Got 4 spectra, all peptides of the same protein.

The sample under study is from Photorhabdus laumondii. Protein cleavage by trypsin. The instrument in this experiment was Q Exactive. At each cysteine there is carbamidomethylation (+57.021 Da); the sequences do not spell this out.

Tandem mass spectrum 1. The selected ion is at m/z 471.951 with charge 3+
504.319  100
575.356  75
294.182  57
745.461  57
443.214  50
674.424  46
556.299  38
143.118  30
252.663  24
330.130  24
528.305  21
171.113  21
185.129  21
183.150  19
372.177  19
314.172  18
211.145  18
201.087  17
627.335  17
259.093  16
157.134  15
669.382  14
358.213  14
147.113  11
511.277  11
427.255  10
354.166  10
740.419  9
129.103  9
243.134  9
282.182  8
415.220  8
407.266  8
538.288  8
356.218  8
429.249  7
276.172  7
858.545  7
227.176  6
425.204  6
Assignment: LAEELLAVAPIFK (0.99)
Fragment matches: y1-H2O = 129.103, internal AV-CO = 143.118, y1 = 147.113, a2 = 157.134, internal AV = 171.113, internal PI-CO = 183.150, b2 = 185.129, internal AE = 201.087, internal PI = 211.145, internal LL = 227.176, internal EL = 243.134, y4(2+) = 252.663, internal EE = 259.093, y2-H2O = 276.172, internal API = 282.182, y2 = 294.182, b3 = 314.172, internal AEE = 330.130, internal EEL-H2O = 354.166, internal ELL = 356.218, internal PIF = 358.213, internal EEL = 372.177, y3 = 407.266, a4 = 415.220, b4-H2O = 425.204, internal ELLA = 427.255, internal APIF = 429.249, b4 = 443.214, y4 = 504.319, a5 = 528.305, b5-H2O = 538.288, b5 = 556.299, y5 = 575.356, b6 = 669.382, y6 = 674.424, b7 = 740.419, y7 = 745.461, y8 = 858.545

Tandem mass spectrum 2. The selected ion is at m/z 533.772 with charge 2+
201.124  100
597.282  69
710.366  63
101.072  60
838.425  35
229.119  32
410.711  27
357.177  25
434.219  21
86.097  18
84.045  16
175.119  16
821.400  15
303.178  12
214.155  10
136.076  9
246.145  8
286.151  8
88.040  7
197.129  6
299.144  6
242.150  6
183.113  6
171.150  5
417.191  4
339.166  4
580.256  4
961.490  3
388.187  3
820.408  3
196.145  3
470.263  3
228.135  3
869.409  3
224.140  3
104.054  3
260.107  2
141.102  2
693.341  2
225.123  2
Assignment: DLQIYMQR (0.99)
Fragment matches: Q-NH3 immonium = 84.045, L/I immonium = 86.097, a1 = 88.040, Q immonium = 101.072, M immonium = 104.054, Y immonium = 136.076, y1 = 175.119, a2 = 201.124, internal LQ-CO = 214.155, b2 = 229.119, internal LQ = 242.150, internal MQ = 260.107, y2-NH3 = 286.151, y4(2+) = 299.144, y2 = 303.178, b3-H2O = 339.166, b3 = 357.177, y3-NH3 = 417.191, y3 = 434.219, b4 = 470.263, y4-NH3 = 580.256, y4 = 597.282, y5-NH3 = 693.341, y5 = 710.366, y6-NH3 = 821.400, y6 = 838.425

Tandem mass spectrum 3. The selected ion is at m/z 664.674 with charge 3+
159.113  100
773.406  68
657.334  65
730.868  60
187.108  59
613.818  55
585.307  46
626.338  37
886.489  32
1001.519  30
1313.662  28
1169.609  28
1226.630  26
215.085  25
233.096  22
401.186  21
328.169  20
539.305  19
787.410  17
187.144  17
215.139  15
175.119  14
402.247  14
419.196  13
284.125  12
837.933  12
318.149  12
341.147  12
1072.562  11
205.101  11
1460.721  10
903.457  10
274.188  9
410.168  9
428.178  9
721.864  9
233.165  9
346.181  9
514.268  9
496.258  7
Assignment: SVMTLFSGPADIFSHQVR (0.99)
Fragment matches: a2 = 159.113, y1 = 175.119, b2 = 187.108, internal TL-CO = 187.144, internal MT-CO = 205.101, internal MT-H2O = 215.085, internal TL = 215.139, internal MT = 233.096, y2 = 274.188, internal PAD = 284.125, b3 = 318.149, internal MTL-H2O = 328.169, internal GPAD = 341.147, internal MTL = 346.181, b4-H2O = 401.186, y3 = 402.247, b4 = 419.196, b5-H2O = 514.268, y4 = 539.305, y10(2+) = 585.307, y11(2+) = 613.818, y5 = 626.338, y12(2+) = 657.334, y13-H2O(2+) = 721.864, y13(2+) = 730.868, y6 = 773.406, y14(2+) = 787.410, y15(2+) = 837.933, y7 = 886.489, y16(2+) = 903.457, y8 = 1001.519, y9 = 1072.562, y10 = 1169.609, y11 = 1226.630, y12 = 1313.662, y13 = 1460.721

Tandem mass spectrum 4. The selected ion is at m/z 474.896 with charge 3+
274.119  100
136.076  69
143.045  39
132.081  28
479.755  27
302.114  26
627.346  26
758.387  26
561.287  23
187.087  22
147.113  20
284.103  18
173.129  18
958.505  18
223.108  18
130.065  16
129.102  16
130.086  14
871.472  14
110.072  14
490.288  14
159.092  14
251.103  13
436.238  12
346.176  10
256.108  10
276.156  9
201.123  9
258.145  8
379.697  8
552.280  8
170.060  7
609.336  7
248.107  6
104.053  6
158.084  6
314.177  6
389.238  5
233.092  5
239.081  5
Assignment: DWYSLMHTIEK (0.99)
Fragment matches: M immonium = 104.053, H immonium = 110.072, y1-H2O = 129.102, y1-NH3 = 130.086, Y immonium = 136.076, y1 = 147.113, W immonium = 159.092, internal SL-CO = 173.129, internal SL = 201.123, internal YS-CO = 223.108, internal YS-H2O = 233.092, internal YS = 251.103, y2-H2O = 258.145, a2 = 274.119, y2 = 276.156, b2-H2O = 284.103, b2 = 302.114, y5(2+) = 314.177, y6(2+) = 379.697, y3 = 389.238, y7(2+) = 436.238, y8(2+) = 479.755, y4 = 490.288, y9-H2O(2+) = 552.280, y9(2+) = 561.287, y5-H2O = 609.336, y5 = 627.346, y6 = 758.387, y7 = 871.472, y8 = 958.505

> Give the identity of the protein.
Stringent starvation protein A (sspA, A0A6L9JJN5).

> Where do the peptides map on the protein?
SVMTLFSGPADIFSHQVR (9-26), DWYSLMHTIEK (109-119), LAEELLAVAPIFK (132-144), DLQIYMQR (182-189).

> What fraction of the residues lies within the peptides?
23% (50 of 213 residues).